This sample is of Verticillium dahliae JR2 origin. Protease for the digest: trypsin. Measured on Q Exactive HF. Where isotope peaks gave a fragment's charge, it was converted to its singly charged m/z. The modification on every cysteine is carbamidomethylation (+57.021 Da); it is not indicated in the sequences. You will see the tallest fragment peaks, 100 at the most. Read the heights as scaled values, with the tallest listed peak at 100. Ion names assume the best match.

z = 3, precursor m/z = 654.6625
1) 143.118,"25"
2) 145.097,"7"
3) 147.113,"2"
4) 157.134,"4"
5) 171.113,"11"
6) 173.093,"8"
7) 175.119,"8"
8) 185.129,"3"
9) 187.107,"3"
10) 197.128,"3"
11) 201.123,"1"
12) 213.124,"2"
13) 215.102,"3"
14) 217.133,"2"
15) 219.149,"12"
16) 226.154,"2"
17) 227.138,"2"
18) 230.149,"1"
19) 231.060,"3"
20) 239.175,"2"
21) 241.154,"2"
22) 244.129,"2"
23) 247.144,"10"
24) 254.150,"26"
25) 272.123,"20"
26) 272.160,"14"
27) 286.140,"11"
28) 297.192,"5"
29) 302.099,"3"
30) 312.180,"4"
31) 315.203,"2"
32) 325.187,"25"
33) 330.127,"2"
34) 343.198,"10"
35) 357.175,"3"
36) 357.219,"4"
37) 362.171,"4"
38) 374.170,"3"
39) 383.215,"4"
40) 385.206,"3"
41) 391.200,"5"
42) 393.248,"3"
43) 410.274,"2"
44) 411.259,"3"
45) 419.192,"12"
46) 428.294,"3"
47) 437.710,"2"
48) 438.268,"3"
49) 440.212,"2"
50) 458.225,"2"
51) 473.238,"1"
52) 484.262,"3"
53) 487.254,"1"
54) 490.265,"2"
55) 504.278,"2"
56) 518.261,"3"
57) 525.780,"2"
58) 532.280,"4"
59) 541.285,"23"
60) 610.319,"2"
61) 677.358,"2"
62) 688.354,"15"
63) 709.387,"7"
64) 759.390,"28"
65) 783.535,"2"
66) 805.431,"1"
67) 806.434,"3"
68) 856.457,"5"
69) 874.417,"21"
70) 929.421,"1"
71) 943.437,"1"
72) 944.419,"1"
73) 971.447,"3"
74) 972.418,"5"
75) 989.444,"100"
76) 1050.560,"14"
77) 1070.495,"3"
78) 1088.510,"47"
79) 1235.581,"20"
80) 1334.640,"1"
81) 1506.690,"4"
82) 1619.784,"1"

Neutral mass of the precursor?
By the relation M = (m/z − 1.00728) × 3, M is 1960.966 Da.

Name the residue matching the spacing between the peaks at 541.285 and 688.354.
The separation is 147.069, consistent with phenylalanine (F) at residue mass 147.068.

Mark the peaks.
143.118 a2; 145.097 internal TA-CO; 157.134 internal AL-CO; 171.113 b2; 173.093 internal TA; 175.119 y1; 185.129 internal AL; 187.107 internal DV-CO; 215.102 internal DV; 219.149 internal VF-CO; 231.060 internal N[Deamidated]D; 247.144 internal VF; 254.150 b3-H2O; 272.123 internal GDV; 272.160 b3; 286.140 internal LGD; 302.099 internal N[Deamidated]DA; 312.180 y2; 315.203 a4; 325.187 b4-H2O; 330.127 internal VN[Deamidated]D; 343.198 b4; 357.175 internal ALGD; 362.171 internal DVF; 383.215 y3; 385.206 internal LGDV; 419.192 internal GDVF; 437.710 y8^2+; 438.268 b5-H2O; 484.262 y4; 541.285 y5; 610.319 b7-H2O; 688.354 y6; 709.387 b8-H2O; 759.390 y7; 856.457 b9-H2O; 874.417 y8; 972.418 y9-NH3; 989.444 y9; 1070.495 y10-H2O; 1088.510 y10; 1235.581 y11; 1334.640 y12; 1506.690 y14; 1619.784 y15

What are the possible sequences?
GLTALGDVFVN[Deamidated]DAFGTAHR (almost certain)

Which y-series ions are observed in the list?
y1, y2, y3, y4, y5, y6, y7, y8, y9, y10, y11, y12, y14 and y15.

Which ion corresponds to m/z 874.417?
The ion at m/z 874.417 is y8, corresponding to the last 8 residues (DAFGTAHR), charge 1+.